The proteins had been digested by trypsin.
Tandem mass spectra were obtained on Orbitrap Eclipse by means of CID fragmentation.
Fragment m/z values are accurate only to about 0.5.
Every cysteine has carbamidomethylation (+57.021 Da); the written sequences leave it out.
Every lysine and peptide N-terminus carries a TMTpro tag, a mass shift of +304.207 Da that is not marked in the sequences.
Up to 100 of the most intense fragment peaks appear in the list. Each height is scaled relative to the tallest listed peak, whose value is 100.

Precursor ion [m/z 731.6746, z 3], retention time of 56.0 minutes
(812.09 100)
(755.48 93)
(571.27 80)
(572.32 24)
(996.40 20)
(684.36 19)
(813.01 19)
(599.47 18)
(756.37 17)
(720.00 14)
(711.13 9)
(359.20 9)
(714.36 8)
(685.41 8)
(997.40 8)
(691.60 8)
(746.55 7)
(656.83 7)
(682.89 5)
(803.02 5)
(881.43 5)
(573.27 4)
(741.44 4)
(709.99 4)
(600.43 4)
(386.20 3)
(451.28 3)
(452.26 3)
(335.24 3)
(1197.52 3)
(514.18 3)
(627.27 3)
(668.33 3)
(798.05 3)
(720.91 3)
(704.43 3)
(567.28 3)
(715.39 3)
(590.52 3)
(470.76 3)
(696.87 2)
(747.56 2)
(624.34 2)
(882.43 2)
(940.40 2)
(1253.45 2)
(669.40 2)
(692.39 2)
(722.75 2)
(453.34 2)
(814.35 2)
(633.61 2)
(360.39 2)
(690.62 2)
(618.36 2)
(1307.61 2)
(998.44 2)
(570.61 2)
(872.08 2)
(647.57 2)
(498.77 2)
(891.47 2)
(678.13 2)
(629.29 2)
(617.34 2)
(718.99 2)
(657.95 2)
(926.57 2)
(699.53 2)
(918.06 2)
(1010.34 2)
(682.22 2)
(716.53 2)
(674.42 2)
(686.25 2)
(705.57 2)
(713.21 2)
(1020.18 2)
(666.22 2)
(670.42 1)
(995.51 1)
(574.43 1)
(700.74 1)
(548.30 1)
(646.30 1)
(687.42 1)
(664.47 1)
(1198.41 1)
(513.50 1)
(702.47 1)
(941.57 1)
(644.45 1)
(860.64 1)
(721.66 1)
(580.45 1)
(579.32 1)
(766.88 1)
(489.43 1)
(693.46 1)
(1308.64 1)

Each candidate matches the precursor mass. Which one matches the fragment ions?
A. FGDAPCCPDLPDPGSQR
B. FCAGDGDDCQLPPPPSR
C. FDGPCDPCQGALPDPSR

Answer: C
Number of matched b and y ions: 3 for A, 6 for B and 18 for C.

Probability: 99%
Peak assignments:
- 359.20: y3
- 571.27: y5
- 684.36: y6
- 940.40: y9
- 470.76: y9++
- 1197.52: y11
- 599.47: y11++
- 656.83: y12++
- 567.28: b2
- 624.34: b3
- 881.43: b5
- 996.40: b6
- 1253.45: b8
- 627.27: b8++
- 720.00: b10++
- 812.09: b12++
- 711.13: b10-H2O++
- 755.48: y7 or b11++
- 360.39: y3 isotope
- 572.32: y5 isotope
- 685.41: y6 isotope
- 882.43: b5 isotope
- 941.57: y9 isotope
- 997.40: b6 isotope
- 1198.41: y11 isotope